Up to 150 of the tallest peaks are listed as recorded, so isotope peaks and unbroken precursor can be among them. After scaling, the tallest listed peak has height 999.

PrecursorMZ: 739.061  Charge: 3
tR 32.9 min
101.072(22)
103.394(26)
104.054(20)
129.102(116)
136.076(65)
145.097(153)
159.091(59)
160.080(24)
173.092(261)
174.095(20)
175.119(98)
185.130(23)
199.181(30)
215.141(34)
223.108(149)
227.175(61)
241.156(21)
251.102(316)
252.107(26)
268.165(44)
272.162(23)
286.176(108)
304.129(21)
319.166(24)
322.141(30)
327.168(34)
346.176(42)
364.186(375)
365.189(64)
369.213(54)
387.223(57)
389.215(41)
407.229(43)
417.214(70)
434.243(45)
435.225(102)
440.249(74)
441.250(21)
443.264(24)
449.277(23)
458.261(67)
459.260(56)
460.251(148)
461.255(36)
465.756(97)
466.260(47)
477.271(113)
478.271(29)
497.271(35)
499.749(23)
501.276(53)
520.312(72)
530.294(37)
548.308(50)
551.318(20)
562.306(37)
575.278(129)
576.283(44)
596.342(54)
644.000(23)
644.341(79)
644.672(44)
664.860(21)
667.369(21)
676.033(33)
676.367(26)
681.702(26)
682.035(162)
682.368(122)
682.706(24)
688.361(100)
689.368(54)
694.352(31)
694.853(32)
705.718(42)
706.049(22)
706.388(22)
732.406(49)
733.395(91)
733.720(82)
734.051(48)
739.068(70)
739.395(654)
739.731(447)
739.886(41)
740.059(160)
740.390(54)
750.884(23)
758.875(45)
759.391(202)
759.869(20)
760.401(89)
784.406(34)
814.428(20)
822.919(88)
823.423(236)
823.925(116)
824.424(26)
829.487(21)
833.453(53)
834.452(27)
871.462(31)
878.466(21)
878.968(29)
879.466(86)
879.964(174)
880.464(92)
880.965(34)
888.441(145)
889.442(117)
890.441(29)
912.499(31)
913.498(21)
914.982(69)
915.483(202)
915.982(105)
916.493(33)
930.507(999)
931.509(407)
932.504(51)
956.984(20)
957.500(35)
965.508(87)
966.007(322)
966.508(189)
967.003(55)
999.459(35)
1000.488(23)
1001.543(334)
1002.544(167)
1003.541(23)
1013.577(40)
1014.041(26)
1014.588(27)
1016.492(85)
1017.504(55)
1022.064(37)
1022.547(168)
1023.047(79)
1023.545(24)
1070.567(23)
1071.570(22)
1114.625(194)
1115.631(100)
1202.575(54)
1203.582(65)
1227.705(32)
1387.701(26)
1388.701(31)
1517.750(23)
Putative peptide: TALTAIKEGKWQEALDAVDR - confident, 99%
Modifications: none; Chemical formula: C97H159N27O32; Intensity explained: 28%; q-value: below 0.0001; Protein match: Tetratricopeptide TPR_2 repeat protein (Amuc_0544, B2UP12); Species: Akkermansia muciniphila; Observed mass: 2214.161 Da
What each peak is: [(101.072, "imm. Q"), (145.097, "a2"), (159.091, "imm. W"), (173.092, "b2"), (174.095, "b2 isotope"), (175.119, "y1"), (268.165, "b3-H2O"), (286.176, "b3"), (369.213, "b4-H2O"), (387.223, "b4"), (389.215, "y3"), (434.243, "b9-H2O++"), (440.249, "b5-H2O"), (441.250, "b5-H2O isotope"), (458.261, "b5"), (460.251, "y4"), (461.255, "y4 isotope"), (499.749, "y9-H2O++"), (575.278, "y5"), (576.283, "y5 isotope"), (681.702, "y18+++"), (688.361, "y6"), (689.368, "y6 isotope"), (694.352, "y12++"), (694.853, "y12++ isotope"), (733.395, "parent-NH3+++"), (758.875, "y13++"), (759.391, "y7"), (760.401, "y7 isotope"), (822.919, "y14++"), (878.466, "b16++"), (878.968, "b16++ isotope"), (879.466, "y15++"), (879.964, "y15++ isotope"), (880.464, "y15++ 2nd isotope"), (880.965, "y15++ 3rd isotope"), (888.441, "y8"), (889.442, "y8 isotope"), (890.441, "y8 2nd isotope"), (914.982, "y16++"), (956.984, "y17-NH3++"), (965.508, "y17++"), (999.459, "y9-NH3"), (1016.492, "y9"), (1017.504, "y9 isotope"), (1202.575, "y10"), (1203.582, "y10 isotope"), (1387.701, "y12"), (1388.701, "y12 isotope")]
Probably mixed in: SYILAPTGLQVGMK, 2+, precursor 739.40. Ions: b2 251.102, b3 364.186, b4 477.271, b5 548.308, y7 732.406, y8 833.453, y9 930.507, y10 1001.543, y11 1114.625, y12 1227.705

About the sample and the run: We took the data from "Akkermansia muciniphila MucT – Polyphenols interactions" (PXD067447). Source organism: Akkermansia muciniphila ATCC BAA-835. The sample: strain: MucT (ATCC BAA-835); material: cells; medium: basal medium; treatment: vehicle control; time: 21 h. Enzyme used for proteolysis: trypsin. Spectra from Orbitrap Exploris 480, fragmentation method HCD.